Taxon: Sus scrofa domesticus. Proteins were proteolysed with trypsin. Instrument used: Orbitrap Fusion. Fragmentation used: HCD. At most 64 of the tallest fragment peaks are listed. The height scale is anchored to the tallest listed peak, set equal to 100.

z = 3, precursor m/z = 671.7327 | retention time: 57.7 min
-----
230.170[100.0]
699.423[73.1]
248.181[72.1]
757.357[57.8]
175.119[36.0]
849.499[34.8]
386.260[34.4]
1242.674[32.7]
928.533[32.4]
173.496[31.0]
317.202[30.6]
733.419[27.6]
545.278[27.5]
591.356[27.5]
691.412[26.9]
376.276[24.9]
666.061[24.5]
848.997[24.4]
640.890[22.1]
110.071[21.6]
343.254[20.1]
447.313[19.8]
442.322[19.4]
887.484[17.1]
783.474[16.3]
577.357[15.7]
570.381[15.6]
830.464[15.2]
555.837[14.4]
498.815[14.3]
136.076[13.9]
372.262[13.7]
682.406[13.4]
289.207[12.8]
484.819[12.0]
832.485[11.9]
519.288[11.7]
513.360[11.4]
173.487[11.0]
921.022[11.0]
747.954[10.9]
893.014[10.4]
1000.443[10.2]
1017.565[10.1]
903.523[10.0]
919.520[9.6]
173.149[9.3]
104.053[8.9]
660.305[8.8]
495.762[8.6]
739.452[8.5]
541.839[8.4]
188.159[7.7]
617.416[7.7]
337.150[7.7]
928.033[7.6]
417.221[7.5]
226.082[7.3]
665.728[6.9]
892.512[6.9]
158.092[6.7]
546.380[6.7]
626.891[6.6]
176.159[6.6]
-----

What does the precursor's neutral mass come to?
Evaluating 3 × (m/z − 1.00728) gives 2012.176 Da.

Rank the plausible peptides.
(tmt)-SPK(tmt)PQNAVTIAVSSR (confidence 99%)

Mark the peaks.
158.092 is y1-NH3 | 175.119 is y1 | 230.170 is tag ion | 289.207 is a1 | 317.202 is b1 | 386.260 is b3++ | 498.815 is b5++ | 519.288 is y5 | 555.837 is b6++ | 591.356 is b7++ | 640.890 is b8++ | 665.728 is prec-H2O+++ | 666.061 is prec-NH3+++ | 682.406 is b9-H2O++ | 691.412 is b9++ | 733.419 is y7 | 747.954 is b10++ | 783.474 is b11++ | 832.485 is y8 | 848.997 is y14++ | 849.499 is y14++ isotope | 903.523 is y9 | 1017.565 is y10 | 1242.674 is y12

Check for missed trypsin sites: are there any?
No site was missed.